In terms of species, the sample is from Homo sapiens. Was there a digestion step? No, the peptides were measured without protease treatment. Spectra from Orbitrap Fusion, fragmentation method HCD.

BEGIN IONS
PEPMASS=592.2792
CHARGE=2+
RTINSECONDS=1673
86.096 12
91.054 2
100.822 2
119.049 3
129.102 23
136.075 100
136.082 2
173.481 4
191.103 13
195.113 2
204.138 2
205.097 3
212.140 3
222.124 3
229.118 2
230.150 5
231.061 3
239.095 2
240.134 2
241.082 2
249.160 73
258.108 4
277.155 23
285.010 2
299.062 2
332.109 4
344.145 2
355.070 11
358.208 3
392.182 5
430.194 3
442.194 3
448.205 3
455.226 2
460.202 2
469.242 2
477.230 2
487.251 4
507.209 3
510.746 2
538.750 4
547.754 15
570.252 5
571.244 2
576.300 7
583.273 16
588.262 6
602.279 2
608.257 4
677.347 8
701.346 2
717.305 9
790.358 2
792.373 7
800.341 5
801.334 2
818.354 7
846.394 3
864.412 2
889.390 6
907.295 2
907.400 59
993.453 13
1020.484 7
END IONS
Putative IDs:
1. YLDDTKQETA, probability 99%
PTMs: none
Monoisotopic mass: 1182.5404 Da
Share of listed intensity explained: 78%
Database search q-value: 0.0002
From protein: TRAF-type zinc finger domain-containing protein 1 (TRAFD1, O14545)
Residues whose order the peaks leave open: none
Interpreted peaks: 136.075 imm Y; 249.160 a2; 907.400 y8; 277.155 b2; 583.273 prec-H2O(2+); 547.754 b9(2+); 993.453 b8; 191.103 y2; 86.096 imm L/I; 677.347 y6; 792.373 y7; 576.300 y5; 1020.484 y9; 889.390 y8-H2O; 230.150 int TK; 392.182 b3; 608.257 b5; 538.750 b9-H2O(2+); 487.251 int TKQE; 332.109 int DDT; 258.108 int QE; 212.140 int TK-H2O; 507.209 b4; 231.061 int DD; 430.194 y4-H2O; 448.205 y4; 358.208 int TKQ; 846.394 b7-H2O; 460.202 int DDTK; 864.412 b7; 229.118 int LD; 344.145 int LDD; 510.746 y9(2+)